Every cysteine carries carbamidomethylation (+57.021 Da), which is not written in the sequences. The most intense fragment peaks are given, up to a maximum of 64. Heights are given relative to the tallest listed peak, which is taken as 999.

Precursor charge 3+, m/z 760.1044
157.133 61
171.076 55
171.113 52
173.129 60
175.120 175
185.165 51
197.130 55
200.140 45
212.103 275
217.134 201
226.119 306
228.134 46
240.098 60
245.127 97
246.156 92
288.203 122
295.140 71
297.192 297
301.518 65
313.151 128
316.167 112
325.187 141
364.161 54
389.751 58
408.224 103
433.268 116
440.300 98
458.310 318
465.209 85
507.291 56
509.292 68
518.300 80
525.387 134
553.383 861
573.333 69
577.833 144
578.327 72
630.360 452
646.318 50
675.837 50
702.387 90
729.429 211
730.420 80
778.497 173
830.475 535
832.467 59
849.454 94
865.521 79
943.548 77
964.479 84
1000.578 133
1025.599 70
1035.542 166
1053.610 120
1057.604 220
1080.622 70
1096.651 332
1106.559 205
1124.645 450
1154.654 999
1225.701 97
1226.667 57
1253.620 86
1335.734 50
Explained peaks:
175.120: y1 +R
246.156: y2 +A
458.310: y4 +LV
573.333: y5 +D
630.360: y6 +G
729.429: y7 +V
830.475: y8 +T
1000.578: y10 +GI
1057.604: y11 +G
1154.654: y12 +P
577.833: y12^2
1225.701: y13 +A
440.300: b4
553.383: b5 +L
778.497: b7 +PQ
389.751: b7^2
865.521: b8 +S
433.268: b8^2
1053.610: b10 +ST
1124.645: b11 +A
1335.734: b14 +PGG
518.300: b10-H2O^2
525.387: a5
1096.651: a11
171.113: LG internal
212.103: PGG internal
226.119: PQ internal
228.134: GGI internal
295.140: PQS-H2O internal
313.151: PQS internal
325.187: PGGI internal
ID: RLGLLPQSSTAPGGITVGDLVAR
Match confidence: 0.99
Formula: C99H172N30O31; Calculated monoisotopic mass: 2277.2805 Da; Mass error: +4.8 ppm; Share of listed intensity explained: 70%; Backbone bonds with an ion: 16 of 22; Observed mass: 2277.291 Da

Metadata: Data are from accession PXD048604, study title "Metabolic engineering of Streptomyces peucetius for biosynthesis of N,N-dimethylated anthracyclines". Species: Streptomyces peucetius subsp. caesius. Enzyme used for proteolysis: trypsin. These are HCD spectra acquired on Q Exactive HF.